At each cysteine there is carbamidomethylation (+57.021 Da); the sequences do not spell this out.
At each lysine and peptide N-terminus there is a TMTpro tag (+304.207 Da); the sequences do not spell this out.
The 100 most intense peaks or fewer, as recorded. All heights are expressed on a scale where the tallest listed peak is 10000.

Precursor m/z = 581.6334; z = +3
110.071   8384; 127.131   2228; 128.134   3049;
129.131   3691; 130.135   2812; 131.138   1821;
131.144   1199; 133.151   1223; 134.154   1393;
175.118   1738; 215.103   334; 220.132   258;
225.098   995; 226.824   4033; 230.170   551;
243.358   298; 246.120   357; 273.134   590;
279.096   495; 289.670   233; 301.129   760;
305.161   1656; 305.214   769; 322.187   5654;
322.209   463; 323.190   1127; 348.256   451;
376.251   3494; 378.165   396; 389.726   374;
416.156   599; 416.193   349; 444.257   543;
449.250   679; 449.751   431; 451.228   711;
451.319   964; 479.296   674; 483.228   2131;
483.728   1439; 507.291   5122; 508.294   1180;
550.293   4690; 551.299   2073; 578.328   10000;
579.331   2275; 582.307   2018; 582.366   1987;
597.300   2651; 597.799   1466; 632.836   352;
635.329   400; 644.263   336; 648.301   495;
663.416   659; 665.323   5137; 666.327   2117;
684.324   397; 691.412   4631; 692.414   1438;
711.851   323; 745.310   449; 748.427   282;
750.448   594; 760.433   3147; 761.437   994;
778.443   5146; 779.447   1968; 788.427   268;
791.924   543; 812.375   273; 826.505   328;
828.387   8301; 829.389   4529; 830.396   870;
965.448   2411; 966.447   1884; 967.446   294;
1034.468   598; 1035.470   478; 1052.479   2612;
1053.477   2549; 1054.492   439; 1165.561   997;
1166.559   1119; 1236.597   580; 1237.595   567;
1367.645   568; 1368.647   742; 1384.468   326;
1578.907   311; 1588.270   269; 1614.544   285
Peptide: AMALSHYDVEFR
Certainty: 0.99
Close rivals: none
PTMs: only the fixed ones | Precursor error: +0.1 ppm | Share of listed intensity explained: 89% | Backbone bonds with an ion: 11 of 11 | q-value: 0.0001 | Protein: DNA mismatch repair protein MutL (mutL, Q6MMR0) | Protein positions: 180-191 | Taxon: Bdellovibrio bacteriovorus | Observed mass: 1741.878 Da
Fragment annotation:
* 110.071 = immonium H
* 127.131 = tag reporter
* 128.134 = tag reporter
* 129.131 = tag reporter
* 130.135 = tag reporter
* 131.138 = tag reporter
* 131.144 = tag reporter
* 133.151 = tag reporter
* 134.154 = tag reporter
* 175.118 = y1
* 215.103 = int(DV)
* 225.098 = int(SH)
* 273.134 = int(HY-CO)
* 279.096 = int(YD)
* 301.129 = int(HY)
* 305.161 = y2-NH3
* 305.214 = cleaved tag
* 322.187 = y2
* 323.190 = y2+i
* 348.256 = a1
* 376.251 = b1
* 378.165 = int(YDV)
* 416.156 = int(HYD)
* 449.250 = b6-H2O²⁺
* 449.751 = b6-H2O²⁺+i
* 451.228 = y3
* 479.296 = a2
* 483.228 = y7²⁺
* 483.728 = y7²⁺+i
* 507.291 = b2
* 508.294 = b2+i
* 550.293 = y4
* 551.299 = y4+i
* 578.328 = b3
* 579.331 = b3+i
* 597.300 = b8²⁺
* 597.799 = b8²⁺+i
* 648.301 = y5-NH3
* 663.416 = a4
* 665.323 = y5
* 666.327 = y5+i
* 684.324 = y11²⁺
* 691.412 = b4
* 692.414 = b4+i
* 750.448 = a5
* 760.433 = b5-H2O
* 761.437 = b5-H2O+i
* 778.443 = b5
* 779.447 = b5+i
* 828.387 = y6
* 829.389 = y6+i
* 830.396 = y6+2i
* 965.448 = y7
* 966.447 = y7+i
* 967.446 = y7+2i
* 1034.468 = y8-H2O
* 1035.470 = y8-H2O+i
* 1052.479 = y8
* 1053.477 = y8+i
* 1165.561 = y9
* 1166.559 = y9+i
* 1236.597 = y10
* 1237.595 = y10+i
* 1367.645 = y11
* 1368.647 = y11+i

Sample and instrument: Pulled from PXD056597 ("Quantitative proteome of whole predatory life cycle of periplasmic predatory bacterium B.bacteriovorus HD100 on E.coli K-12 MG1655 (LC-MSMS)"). Sample source (organism): Bdellovibrio bacteriovorus HD100. The sample: strain: HD100 and K-12 MG1655; material: cell pellet; genotype: wild type; medium: Ca/HEPES buffer. The proteins were cleaved with trypsin. Measured on Orbitrap Fusion Lumos.